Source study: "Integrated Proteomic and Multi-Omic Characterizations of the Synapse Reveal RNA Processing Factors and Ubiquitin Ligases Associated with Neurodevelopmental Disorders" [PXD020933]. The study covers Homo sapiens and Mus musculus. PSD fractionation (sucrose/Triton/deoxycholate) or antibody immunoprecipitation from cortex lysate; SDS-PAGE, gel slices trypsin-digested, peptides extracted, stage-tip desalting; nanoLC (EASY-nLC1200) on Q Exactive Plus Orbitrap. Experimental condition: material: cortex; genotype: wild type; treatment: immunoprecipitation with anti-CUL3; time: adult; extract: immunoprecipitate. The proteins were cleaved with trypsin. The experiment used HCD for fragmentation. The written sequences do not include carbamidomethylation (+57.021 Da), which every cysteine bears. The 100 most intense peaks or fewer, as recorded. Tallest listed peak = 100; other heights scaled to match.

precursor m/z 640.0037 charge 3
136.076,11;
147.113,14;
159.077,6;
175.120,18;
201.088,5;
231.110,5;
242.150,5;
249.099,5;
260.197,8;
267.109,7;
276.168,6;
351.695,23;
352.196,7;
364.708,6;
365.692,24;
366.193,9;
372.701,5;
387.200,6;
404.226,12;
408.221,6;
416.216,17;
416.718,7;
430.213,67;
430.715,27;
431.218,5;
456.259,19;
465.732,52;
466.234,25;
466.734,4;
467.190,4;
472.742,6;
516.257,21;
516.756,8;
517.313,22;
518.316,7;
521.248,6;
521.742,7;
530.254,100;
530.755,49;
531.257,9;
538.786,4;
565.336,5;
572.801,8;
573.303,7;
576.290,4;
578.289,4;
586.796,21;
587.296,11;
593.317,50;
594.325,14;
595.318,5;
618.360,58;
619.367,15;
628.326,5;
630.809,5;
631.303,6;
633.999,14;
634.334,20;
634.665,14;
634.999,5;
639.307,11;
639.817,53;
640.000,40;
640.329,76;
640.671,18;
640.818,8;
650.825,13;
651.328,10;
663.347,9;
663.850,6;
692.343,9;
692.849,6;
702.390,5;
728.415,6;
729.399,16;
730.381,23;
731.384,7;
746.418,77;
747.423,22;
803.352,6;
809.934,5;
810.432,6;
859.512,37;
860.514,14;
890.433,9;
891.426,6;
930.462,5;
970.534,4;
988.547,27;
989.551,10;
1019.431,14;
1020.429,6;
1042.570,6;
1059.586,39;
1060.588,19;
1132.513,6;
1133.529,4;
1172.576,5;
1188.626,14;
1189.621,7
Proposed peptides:
  DAIRHHEAEIQTLQTR (very strong)
Modified residues: none
Theoretical neutral mass: 1916.9817 Da
Mass error: +4.0 ppm
Protein's organism: Mus musculus
Measured neutral mass: 1916.989 Da
Stretches of unproven order: D1-I3
Fragment matches: y1 = 175.120 | y2 = 276.168 | y3 = 404.226 | y4 = 517.313 | y5 = 618.360 | y6 = 746.418 | y8 = 988.547 | y9 = 1059.586 | y10 = 1188.626 | y11(2+) = 663.347 | y13(2+) = 809.934 | b4 = 456.259 | b5 = 593.317 | b6 = 730.381 | b6(2+) = 365.692 | b7(2+) = 430.213 | b8 = 930.462 | b8(2+) = 465.732 | b9(2+) = 530.254 | b10 = 1172.576 | b10(2+) = 586.796 | b11(2+) = 650.825 | y3-NH3 = 387.200 | y6-H2O = 728.415 | y6-NH3 = 729.399 | y6-H2O(2+) = 364.708 | y8-H2O = 970.534 | b5-NH3 = 576.290 | b9-H2O(2+) = 521.248 | b9-NH3(2+) = 521.742 | b12-H2O(2+) = 692.343 | a2 = 159.077 | prec-H2O(3+) = 633.999 | prec-NH3(3+) = 634.334 | prec(3+) = 640.000 | internal-EA = 201.088 | internal-IQ = 242.150 | internal-HE-H2O = 249.099 | internal-HE = 267.109 | internal-HEAE = 467.190 | b6(2+)+i = 366.193 | b7(2+)+i = 430.715 | b7(2+)+2i = 431.218 | b8(2+)+i = 466.234 | b8(2+)+2i = 466.734 | y4+i = 518.316 | b9(2+)+i = 530.755 | b9(2+)+2i = 531.257 | b10(2+)+i = 587.296 | b5+i = 594.325 | y5+i = 619.367 | prec-NH3(3+)+i = 634.665 | prec-NH3(3+)+2i = 634.999 | prec(3+)+i = 640.329 | b11(2+)+i = 651.328 | y11(2+)+i = 663.850 | b12-H2O(2+)+i = 692.849 | b6+i = 731.384 | y6+i = 747.423 | y13(2+)+i = 810.432 | y8+i = 989.551 | y9+i = 1060.588 | y10+i = 1189.621